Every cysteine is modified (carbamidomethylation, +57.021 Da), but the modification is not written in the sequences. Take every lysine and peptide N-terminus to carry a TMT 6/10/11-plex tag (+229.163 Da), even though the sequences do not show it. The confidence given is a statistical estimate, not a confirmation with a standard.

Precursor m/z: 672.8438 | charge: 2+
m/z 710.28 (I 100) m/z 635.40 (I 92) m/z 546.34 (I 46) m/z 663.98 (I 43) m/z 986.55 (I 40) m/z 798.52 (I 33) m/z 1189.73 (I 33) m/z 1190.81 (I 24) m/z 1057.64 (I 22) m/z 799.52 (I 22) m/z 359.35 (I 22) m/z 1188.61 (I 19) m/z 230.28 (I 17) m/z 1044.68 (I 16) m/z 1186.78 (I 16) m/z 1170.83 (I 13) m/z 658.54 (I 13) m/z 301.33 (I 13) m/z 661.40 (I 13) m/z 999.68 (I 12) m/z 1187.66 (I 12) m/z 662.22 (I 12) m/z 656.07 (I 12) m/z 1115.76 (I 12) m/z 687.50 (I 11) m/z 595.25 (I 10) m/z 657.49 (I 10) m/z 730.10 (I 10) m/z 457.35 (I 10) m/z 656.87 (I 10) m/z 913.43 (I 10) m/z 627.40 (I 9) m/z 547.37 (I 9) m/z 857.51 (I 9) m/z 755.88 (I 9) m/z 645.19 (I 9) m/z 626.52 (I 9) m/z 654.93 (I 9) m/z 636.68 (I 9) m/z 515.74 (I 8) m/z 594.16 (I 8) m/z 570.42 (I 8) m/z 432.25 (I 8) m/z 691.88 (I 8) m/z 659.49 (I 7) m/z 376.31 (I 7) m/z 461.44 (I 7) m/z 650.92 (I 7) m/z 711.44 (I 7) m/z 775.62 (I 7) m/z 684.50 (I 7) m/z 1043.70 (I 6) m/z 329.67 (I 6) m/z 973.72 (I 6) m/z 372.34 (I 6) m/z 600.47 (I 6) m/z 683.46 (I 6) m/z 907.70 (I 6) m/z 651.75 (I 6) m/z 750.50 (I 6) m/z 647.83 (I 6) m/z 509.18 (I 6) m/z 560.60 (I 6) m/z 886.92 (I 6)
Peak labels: 359.35 [y(3) +ALR] | 635.40 [y(5) +FE] | 750.50 [y(6) +D] | 913.43 [y(7) +Y] | 457.35 [y(7)++] | 1044.68 [y(8) +M] | 301.33 [b(1) +A] | 432.25 [b(2) +M] | 595.25 [b(3) +Y] | 710.28 [b(4) +D] | 857.51 [b(5) +F] | 986.55 [b(6) +E] | 1057.64 [b(7) +A] | 1170.83 [b(8) +L] | 663.98 [precursor-H2O++] | 711.44 [b(4) isotope]
Suggested sequence: AMYDFEALR (secure, 99%)
Chemical formula: C58[13C]4H94N13[15N]O17S; Calculated mass: 1343.6747 Da; Precursor error: -1.2 ppm; Share of listed intensity explained: 43%; Backbone bonds with an ion: 8 of 8; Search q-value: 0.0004; Species: Paratrimastix pyriformis; Neutral mass: 1343.673 Da; Stretches of unproven order: none

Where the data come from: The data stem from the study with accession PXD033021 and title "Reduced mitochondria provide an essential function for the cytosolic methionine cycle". The biological material was derived from Paratrimastix pyriformis. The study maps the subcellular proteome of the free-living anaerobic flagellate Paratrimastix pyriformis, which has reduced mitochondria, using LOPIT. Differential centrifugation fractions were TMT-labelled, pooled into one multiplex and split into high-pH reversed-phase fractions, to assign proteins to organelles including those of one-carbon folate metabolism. Sample details: material: cells; tmt channels: differential centrifugation subcellular fractions (LOPIT). Digest: trypsin. Which instrument and fragmentation? Orbitrap Fusion and CID. Fragment m/z values are accurate only to about 0.5.